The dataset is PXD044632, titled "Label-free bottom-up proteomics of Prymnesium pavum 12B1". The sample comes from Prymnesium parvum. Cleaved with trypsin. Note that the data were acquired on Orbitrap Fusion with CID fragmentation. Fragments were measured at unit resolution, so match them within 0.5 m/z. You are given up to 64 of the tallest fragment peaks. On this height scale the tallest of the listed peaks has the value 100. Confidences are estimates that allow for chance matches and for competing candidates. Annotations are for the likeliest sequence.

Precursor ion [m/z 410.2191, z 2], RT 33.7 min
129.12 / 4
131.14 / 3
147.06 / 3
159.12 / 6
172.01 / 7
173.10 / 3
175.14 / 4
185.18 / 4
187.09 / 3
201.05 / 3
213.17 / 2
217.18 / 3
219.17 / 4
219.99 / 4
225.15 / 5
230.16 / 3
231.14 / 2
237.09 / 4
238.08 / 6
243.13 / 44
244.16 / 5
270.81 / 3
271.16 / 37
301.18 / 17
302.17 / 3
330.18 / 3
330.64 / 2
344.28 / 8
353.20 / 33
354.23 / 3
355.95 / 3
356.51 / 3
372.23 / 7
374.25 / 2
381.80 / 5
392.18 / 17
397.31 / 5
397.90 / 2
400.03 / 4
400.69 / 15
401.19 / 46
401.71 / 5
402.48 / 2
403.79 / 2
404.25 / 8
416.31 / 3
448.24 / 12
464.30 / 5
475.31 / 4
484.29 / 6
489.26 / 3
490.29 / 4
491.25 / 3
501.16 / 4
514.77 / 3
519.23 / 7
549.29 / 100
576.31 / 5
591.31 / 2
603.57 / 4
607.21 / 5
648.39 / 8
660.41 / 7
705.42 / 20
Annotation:
  147.06 y1 +K
  244.16 y2 +P
  301.18 y3 +G
  448.24 y4 +F
  549.29 y5 +T
  648.39 y6 +V
  705.42 y7 +G
  353.20 y7²⁺
  172.01 b3 +GGG
  271.16 b4 +V
  372.23 b5 +T
  519.23 b6 +F
  576.31 b7 +G
  129.12 y1-H2O
  401.19 precursor-H2O²⁺
Interpretation: GGGVTFGPK 0.99
Mass error: -6.1 ppm | Explained intensity: 55% | Backbone bonds with an ion: 7 of 8 | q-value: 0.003 | Organism: Prymnesium parvum | Measured neutral mass: 818.424 Da